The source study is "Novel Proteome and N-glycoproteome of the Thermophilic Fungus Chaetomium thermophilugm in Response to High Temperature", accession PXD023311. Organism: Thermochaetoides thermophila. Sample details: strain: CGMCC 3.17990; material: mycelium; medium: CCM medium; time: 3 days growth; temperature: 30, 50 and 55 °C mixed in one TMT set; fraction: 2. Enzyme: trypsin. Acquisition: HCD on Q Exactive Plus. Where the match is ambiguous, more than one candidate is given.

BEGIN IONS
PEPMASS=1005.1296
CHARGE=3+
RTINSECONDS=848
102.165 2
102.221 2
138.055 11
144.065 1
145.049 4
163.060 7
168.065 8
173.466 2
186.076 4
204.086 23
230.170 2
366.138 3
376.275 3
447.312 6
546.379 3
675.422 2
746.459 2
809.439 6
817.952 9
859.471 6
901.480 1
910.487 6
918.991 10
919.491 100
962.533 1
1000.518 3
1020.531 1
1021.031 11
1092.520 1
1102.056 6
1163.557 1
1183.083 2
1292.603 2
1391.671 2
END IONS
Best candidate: [TMT6plex]-SLN[Glycan:HexNAc2Hex6]ESEAEVAK[TMT6plex] - probable
Elemental formula: C116[13C]8H207N17[15N]2O65
Precursor error: -0.5 ppm
Intensity explained: 78%
Backbone bonds with an ion: 6 of 10
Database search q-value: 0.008
Annotated peaks: 376.275 [y1], 447.312 [y2], 546.379 [y3], 675.422 [y4], 746.459 [y5], 962.533 [y7], 138.055 [ox HexNAc fragment], 144.065 [ox HexNAc fragment], 168.065 [ox HexNAc-2H2O], 186.076 [ox HexNAc-H2O], 204.086 [ox HexNAc], 366.138 [ox HexHexNAc], 817.952 [Y0 2+], 919.491 [Y1 2+], 1021.031 [Y2 2+], 1102.056 [Y3 2+], 1183.083 [Y4 2+], 230.170 [tag ion]